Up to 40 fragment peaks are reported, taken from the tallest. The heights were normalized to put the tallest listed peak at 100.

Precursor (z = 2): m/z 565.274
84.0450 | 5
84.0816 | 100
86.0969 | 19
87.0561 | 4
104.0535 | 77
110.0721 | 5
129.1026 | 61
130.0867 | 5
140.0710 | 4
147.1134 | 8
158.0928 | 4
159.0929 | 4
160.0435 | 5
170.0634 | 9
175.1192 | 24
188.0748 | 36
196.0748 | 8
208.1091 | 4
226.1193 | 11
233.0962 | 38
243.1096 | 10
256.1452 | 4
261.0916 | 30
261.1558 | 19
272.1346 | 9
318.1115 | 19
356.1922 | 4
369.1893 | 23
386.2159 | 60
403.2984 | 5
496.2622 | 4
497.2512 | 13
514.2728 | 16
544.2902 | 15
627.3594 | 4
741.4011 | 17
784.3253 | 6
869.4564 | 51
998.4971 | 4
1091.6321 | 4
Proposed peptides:
- MEGANIQPNR (firm)
Mods: none
Formula: C45H76N16O16S
Theoretical neutral mass: 1128.5346 Da
Matched intensity: 60%
Source protein: Leucine-rich PPR motif-containing protein, mitochondrial (Lrpprc, Q6PB66)
Organism: Mus musculus
Neutral mass: 1128.533 Da
Fragment assignments: y1 (175.1192); y3 (386.2159); y4 (514.2728); y5 (627.3594); y6 (741.4011); y8 (869.4564); y9 (998.4971); b2 (261.0916); b3 (318.1115); y1-NH3 (158.0928); y2-NH3 (272.1346); y3-NH3 (369.1893); y4-H2O (496.2622); y4-NH3 (497.2512); a2 (233.0962); internal QP (226.1193); internal GAN (243.1096); internal NIQ (356.1922); immonium E-H2O (84.0450); immonium L/I (86.0969); immonium N (87.0561); immonium M (104.0535)

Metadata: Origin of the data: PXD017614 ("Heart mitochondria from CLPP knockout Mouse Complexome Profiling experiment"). Source species: Mus musculus. Sample conditions: material: heart mitochondria; extract: digitonin, BN-PAGE gel slices. Proteins were proteolysed with trypsin. For these measurements the instrument was Q Exactive. The peak lists were processed by MaxQuant, which moves fragments of known charge to their 1+ m/z.